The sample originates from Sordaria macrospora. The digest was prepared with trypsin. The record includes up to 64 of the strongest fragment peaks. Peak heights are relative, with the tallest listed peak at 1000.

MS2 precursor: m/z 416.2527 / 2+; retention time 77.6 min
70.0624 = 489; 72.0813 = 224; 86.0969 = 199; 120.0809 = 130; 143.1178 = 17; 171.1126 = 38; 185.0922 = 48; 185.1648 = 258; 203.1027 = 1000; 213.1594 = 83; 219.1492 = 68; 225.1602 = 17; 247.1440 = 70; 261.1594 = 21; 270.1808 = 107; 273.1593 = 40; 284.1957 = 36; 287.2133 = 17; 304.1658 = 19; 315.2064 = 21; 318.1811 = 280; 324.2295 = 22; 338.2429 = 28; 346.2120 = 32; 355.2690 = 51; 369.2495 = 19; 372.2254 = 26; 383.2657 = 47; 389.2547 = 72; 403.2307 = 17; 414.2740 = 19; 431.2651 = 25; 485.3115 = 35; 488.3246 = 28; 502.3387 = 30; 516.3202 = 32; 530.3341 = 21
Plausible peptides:
  VIGIFVPS (very likely)
Molecular formula: C41H66N8O10; Mass error: +0.8 ppm; Matched intensity: 75%; Cleavages seen: 5 of 7; Protein: GST N-terminal domain-containing protein (SMACR_00542, A0A8S9A122); Species: Sordaria macrospora; Observed mass: 830.491 Da; Termini: one end was not made by the enzyme
Fragment ions:
203.1027 → y(2) +PS
213.1594 → b(2) +VI
270.1808 → b(3) +G
383.2657 → b(4) +I
530.3341 → b(5) +F
185.0922 → y(2)-H2O
185.1648 → a(2)
355.2690 → a(4)
502.3387 → a(5)
143.1178 → internal IG-CO
171.1126 → internal IG
219.1492 → internal FV-CO
247.1440 → internal FV
261.1594 → internal IF
284.1957 → internal IGI
318.1811 → internal GIF
431.2651 → internal IGIF
72.0813 → imm(V)
86.0969 → imm(L/I)
120.0809 → imm(F)